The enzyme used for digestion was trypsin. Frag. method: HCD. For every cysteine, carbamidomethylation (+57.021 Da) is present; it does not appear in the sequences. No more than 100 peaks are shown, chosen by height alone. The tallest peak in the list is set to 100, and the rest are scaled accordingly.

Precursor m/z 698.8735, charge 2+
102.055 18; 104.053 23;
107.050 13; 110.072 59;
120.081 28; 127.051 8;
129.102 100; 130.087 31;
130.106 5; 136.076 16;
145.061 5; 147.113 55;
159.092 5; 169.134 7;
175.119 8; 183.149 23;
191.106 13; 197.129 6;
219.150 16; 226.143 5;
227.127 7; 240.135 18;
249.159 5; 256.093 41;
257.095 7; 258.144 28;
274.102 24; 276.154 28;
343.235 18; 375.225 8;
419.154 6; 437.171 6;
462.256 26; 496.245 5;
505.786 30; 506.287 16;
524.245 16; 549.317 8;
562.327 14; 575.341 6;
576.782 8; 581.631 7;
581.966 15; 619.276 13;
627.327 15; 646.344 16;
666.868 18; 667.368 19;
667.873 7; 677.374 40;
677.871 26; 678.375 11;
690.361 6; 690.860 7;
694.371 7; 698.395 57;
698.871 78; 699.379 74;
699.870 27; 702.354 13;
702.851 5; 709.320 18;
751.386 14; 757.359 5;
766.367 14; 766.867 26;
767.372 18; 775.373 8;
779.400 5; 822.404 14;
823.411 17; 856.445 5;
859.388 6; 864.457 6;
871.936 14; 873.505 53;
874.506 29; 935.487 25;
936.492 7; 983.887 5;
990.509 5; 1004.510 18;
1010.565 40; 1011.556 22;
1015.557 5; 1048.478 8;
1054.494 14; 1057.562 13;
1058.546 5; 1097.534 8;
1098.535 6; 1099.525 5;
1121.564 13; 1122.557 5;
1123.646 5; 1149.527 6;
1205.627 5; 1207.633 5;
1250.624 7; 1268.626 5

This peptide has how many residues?
Its length is 12 residues.

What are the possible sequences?
[+43.0058]-TELHGQLISVEK [very strong, 99%]

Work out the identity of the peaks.
102.06 = immonium E, 110.07 = immonium H, 129.10 = y1-H2O, 130.09 = y1-NH3, 130.11 = y1-H2O+i, 145.06 = b1, 147.11 = y1, 256.09 = b2-H2O, 257.10 = b2-H2O+i, 258.14 = y2-H2O, 274.10 = b2, 276.15 = y2, 375.23 = y3, 462.26 = y4, 505.79 = y9²⁺, 506.29 = y9²⁺+i, 524.25 = b4, 562.33 = y10²⁺, 575.34 = y5, 690.36 = p-NH3²⁺, 690.86 = p-NH3²⁺+i, 698.87 = p²⁺, 699.38 = p²⁺+i, 709.32 = b6, 822.40 = b7, 873.51 = y8, 874.51 = y8+i, 935.49 = b8, 936.49 = b8+i, 1004.51 = b9-H2O, 1010.57 = y9, 1123.65 = y10, 1250.62 = b11

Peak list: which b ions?
b1, b2, b4, b6, b7, b8 and b11.

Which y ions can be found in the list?
y1, y2, y3, y4, y5, y8, y9 and y10.

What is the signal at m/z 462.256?
m/z 462.256 corresponds to y4, i.e. the last 4 residues (SVEK), charge 1+.

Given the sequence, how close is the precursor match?
The calculated m/z equals 698.8752; accordingly, the error equals -2.4 ppm.